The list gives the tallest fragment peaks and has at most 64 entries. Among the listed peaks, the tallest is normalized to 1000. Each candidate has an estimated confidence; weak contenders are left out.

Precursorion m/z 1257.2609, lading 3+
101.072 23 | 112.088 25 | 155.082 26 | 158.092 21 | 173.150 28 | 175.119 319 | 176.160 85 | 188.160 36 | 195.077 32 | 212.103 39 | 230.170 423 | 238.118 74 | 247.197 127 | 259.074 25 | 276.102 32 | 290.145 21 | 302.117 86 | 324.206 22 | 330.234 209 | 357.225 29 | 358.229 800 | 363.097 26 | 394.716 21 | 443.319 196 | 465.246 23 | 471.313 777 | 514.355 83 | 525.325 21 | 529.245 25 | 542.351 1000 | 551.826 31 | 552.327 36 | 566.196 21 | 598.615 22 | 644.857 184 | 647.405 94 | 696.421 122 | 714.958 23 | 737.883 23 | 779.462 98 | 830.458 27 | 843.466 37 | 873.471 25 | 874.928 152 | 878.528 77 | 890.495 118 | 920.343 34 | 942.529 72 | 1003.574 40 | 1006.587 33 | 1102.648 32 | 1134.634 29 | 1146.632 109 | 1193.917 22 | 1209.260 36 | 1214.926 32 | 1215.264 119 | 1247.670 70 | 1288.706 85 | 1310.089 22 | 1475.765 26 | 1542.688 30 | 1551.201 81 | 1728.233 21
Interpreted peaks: {"175.119": "y1", "290.145": "y2", "647.405": "y3", "324.206": "y3++", "890.495": "y5", "1003.574": "y6", "1102.648": "y7", "551.826": "y7++", "1288.706": "y9", "644.857": "y9++", "737.883": "y11++", "874.928": "y13++", "358.229": "b1", "471.313": "b2", "542.351": "b3", "696.421": "b5", "843.466": "b6", "942.529": "b7", "158.092": "y1-NH3", "873.471": "y5-NH3", "525.325": "b3-NH3", "779.462": "b6-CH4SO", "878.528": "b7-CH4SO", "1006.587": "b8-CH4SO", "330.234": "a1", "443.319": "a2", "514.355": "a3", "155.082": "internal PG", "276.102": "internal QM[+15.9949]", "302.117": "internal PGM[+15.9949]", "363.097": "internal C[+57.0215]SD", "529.245": "internal PGM[+15.9949]VQ", "101.072": "immonium Q", "112.088": "immonium R-NH3", "230.170": "intact tag", "552.327": "y7++ M+1"}
Possible sequences:
1. [+229.1629]-QLAPGM[+15.9949]VQQM[+15.9949]QSVC[+57.0215]SDC[+57.0215]NGEGEVINEK[+229.1629]DR: 99%
Molecular formula: C146[13C]8H255N43[15N]2O56S4
Monoisotopic mass: 3768.7581 Da
Intensity explained: 81%
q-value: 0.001
Measured neutral mass: 3768.761 Da
Order not fixed by the main ion series: P4-G5, Q8-D16, C17-N18, G19-E20, G21-E22, N25-E26

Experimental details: This sample is of Mus musculus origin. Sample conditions: strain: C57BL/6 background; material: tibialis anterior muscle; health: mixed: healthy and Duchenne muscular dystrophy models; multiplexed genotypes: wild type, mdx, mdx52 (3 mice each); fraction: IEF fraction 32. Digested with trypsin. The spectra come from Q Exactive, and fragmentation was by HCD.